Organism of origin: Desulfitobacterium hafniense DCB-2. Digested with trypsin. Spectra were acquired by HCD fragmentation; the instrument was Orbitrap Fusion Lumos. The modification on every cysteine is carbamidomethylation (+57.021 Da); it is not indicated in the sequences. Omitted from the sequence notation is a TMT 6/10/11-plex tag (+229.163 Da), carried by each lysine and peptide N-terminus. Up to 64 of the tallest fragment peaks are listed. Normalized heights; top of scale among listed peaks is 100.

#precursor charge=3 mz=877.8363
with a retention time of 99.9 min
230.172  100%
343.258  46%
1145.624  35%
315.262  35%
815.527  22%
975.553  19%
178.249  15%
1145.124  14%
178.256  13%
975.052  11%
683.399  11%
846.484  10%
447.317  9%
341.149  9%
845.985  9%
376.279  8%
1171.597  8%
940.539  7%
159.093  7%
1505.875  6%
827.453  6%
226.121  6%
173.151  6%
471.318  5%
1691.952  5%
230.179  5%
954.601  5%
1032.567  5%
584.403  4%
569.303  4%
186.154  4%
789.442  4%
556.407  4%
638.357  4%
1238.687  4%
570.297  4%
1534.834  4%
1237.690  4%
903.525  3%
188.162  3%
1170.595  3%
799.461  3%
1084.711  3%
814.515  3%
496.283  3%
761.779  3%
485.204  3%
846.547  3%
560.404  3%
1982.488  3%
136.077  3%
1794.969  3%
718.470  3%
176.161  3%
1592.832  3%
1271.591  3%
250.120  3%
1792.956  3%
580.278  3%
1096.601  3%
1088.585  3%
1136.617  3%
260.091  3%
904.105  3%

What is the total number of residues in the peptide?
Residue count: 20.

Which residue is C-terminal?
K (lysine).

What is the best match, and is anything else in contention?
LPQDGSIWGSNYIRPSALAK
Reliability: 99%
Alternative assignments: none in contention

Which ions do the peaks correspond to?
imm Y	136.077
imm W	159.093
int PQ	226.121
whole tag	230.172
int DGS	260.091
a1	315.262
int PQD	341.149
b1	343.258
y1	376.279
y2	447.317
int PQDGS	485.204
y3	560.404
b4	683.399
y5	718.470
a6	799.461
y6	815.527
b6	827.453
y13 2+	846.484
b7	940.539
y7-NH3	954.601
y16 2+	975.052
y16 2+ 13C	975.553
y17 2+	1032.567
y8	1084.711
y18 2+	1096.601
y19-NH3 2+	1136.617
y19 2+	1145.124
y19 2+ 13C	1145.624
y12	1505.875
y13	1691.952

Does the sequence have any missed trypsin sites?
Zero.

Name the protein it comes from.
Aldehyde oxidase and xanthine dehydrogenase molybdopterin binding (Dhaf_3146, B8G1B6), residues 169 to 188.

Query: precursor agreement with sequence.
Against the calculated m/z of 877.8268, the error is +10.8 ppm.

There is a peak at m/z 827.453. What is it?
Identity of m/z 827.453: b6 - the first 6 residues (LPQDGS), charge 1+.